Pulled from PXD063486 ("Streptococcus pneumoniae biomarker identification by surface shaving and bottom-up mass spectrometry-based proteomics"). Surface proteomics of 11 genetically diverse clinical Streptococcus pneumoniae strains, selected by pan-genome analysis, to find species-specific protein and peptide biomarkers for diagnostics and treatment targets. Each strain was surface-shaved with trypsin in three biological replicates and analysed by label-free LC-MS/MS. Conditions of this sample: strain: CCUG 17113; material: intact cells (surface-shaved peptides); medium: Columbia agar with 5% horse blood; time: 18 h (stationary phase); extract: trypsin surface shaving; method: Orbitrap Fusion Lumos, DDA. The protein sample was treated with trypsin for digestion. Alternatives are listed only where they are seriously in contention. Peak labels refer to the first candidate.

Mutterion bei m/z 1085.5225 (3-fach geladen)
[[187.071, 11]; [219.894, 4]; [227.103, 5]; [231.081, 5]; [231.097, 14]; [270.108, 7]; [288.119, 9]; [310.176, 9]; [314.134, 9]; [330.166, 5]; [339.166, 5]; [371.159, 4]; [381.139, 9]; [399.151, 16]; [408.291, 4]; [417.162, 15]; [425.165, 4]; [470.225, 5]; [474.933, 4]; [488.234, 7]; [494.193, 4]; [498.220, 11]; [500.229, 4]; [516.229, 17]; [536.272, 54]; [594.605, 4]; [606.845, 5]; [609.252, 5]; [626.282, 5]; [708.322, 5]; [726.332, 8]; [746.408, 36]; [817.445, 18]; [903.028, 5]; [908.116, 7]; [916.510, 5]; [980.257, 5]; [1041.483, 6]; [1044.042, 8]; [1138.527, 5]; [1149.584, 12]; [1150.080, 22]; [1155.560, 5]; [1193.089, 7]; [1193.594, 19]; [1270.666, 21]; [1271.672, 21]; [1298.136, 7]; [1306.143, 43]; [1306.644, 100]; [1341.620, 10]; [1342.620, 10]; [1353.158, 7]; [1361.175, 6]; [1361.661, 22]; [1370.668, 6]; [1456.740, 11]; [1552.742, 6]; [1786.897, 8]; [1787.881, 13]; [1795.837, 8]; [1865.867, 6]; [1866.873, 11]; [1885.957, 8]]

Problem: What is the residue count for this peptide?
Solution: 30 residues.

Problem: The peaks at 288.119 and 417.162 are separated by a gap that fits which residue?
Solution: It works out to 129.043, which fits glutamate (E) (residue mass 129.043).

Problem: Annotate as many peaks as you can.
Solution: [(187.071, "b2"), (227.103, "int(PE)"), (231.097, "int(ET)"), (270.108, "b3-H2O"), (288.119, "b3"), (310.176, "y2"), (314.134, "int(PES)"), (330.166, "int(TEV)"), (399.151, "b4-H2O"), (417.162, "b4"), (488.234, "a5"), (498.220, "b5-H2O"), (516.229, "b5"), (536.272, "y4"), (626.282, "b6-H2O"), (746.408, "y6"), (817.445, "y7"), (916.510, "y8"), (1041.483, "b20^2+"), (1149.584, "y21^2+"), (1150.080, "y21^2+ isotope"), (1193.089, "y22^2+"), (1193.594, "y22^2+ isotope"), (1270.666, "y11"), (1271.672, "y11 isotope"), (1306.143, "y24^2+"), (1306.644, "y24^2+ isotope"), (1361.175, "y25-H2O^2+"), (1361.661, "y25-NH3^2+"), (1456.740, "y13"), (1786.897, "y16"), (1885.957, "y17")]

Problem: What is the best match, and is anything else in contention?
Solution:
#1 GETEVQPESPDTVVSDKGEPEQVAPLPEYK | confident, 99%

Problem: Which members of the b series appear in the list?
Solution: b2, b3, b4, b5 and b20.

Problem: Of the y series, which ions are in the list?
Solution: y2, y4, y6, y7, y8, y11, y13, y16, y17, y21, y22 and y24.